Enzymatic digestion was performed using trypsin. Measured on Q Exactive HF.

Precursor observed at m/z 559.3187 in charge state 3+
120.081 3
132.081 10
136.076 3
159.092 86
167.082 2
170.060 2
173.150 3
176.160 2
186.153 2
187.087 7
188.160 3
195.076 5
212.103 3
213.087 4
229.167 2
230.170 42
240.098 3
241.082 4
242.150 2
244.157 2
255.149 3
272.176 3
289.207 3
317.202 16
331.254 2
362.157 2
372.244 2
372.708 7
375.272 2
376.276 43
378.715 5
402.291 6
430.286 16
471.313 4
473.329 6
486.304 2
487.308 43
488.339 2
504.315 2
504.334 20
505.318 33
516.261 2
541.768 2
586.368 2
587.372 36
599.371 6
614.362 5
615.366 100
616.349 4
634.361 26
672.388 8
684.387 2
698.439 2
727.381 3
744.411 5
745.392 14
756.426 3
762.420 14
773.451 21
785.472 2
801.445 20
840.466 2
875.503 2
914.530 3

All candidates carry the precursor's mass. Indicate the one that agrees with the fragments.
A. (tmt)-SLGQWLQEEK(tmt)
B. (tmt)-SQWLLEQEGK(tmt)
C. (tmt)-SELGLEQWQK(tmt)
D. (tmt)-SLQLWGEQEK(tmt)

A
Matched b and y ions: 11 for A, 4 for B, 4 for C and 6 for D.

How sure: 99%
Peak assignments: 376.276 = y1 | 505.318 = y2 | 634.361 = y3 | 762.420 = y4 | 875.503 = y5 | 317.202 = b1 | 430.286 = b2 | 487.308 = b3 | 615.366 = b4 | 801.445 = b5 | 914.530 = b6 | 244.157 = y2-H2O++ | 616.349 = y3-H2O | 744.411 = y4-H2O | 745.392 = y4-NH3 | 372.708 = y4-H2O++ | 289.207 = a1 | 402.291 = a2 | 587.372 = a4 | 773.451 = a5 | 242.150 = int(LQ) | 159.092 = imm. W | 230.170 = cleaved tag